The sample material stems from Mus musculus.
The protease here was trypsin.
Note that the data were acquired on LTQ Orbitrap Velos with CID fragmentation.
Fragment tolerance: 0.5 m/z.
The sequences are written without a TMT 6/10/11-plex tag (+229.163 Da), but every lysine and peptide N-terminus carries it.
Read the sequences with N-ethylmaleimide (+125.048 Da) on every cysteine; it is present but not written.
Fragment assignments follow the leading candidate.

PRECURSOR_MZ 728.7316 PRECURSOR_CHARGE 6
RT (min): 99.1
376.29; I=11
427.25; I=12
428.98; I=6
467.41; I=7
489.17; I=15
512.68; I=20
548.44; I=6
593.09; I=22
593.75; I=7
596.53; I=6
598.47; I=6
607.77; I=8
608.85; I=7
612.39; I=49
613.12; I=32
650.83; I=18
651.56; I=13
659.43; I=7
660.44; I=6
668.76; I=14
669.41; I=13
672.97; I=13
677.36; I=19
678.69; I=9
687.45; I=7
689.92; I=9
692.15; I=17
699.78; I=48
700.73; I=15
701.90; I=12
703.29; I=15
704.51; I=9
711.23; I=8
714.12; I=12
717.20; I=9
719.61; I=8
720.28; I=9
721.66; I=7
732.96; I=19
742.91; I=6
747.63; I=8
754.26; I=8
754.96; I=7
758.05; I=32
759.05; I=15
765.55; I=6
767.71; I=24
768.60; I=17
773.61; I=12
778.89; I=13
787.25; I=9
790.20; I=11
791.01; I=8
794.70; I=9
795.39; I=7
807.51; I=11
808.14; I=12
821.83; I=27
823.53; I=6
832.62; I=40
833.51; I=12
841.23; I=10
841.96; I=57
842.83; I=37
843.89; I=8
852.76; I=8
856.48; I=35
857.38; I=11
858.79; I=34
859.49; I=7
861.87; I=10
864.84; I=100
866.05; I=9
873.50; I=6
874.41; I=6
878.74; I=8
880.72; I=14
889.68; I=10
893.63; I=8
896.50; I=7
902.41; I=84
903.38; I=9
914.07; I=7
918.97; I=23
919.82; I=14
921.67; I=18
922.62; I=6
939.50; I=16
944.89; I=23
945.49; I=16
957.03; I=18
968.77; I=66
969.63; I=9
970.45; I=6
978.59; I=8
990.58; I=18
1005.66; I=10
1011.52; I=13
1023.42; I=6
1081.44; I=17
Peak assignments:
ion	m/z
y8	856.48
y12 2+	758.05
y22 3+	902.41
y24 3+ +AQ	968.77
b5 2+	427.25
b8 2+ +IQE	612.39
b10 2+ +LQ	732.96
b12 2+ +AQ	832.62
y21 3+ or y14 2+	864.84
y8 isotope	857.38
Possible sequences:
1. LHDEEIQELQAQIQEQHVQIDVDVSKPDLTAALR (confident, 98%)
Modified residues: only the fixed ones | Molecular formula: C184[13C]8H314N50[15N]2O63 | Monoisotopic mass: 4366.3174 Da | Explained intensity: 28% | Cleavages seen: 6 of 33 | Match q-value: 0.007 | Species: Mus musculus | Measured neutral mass: 4366.346 Da | Residues the ladder does not order: L1-E5, I6-E8, L9-Q10, A11-Q12, I13-V22, D23-K26, P27-R34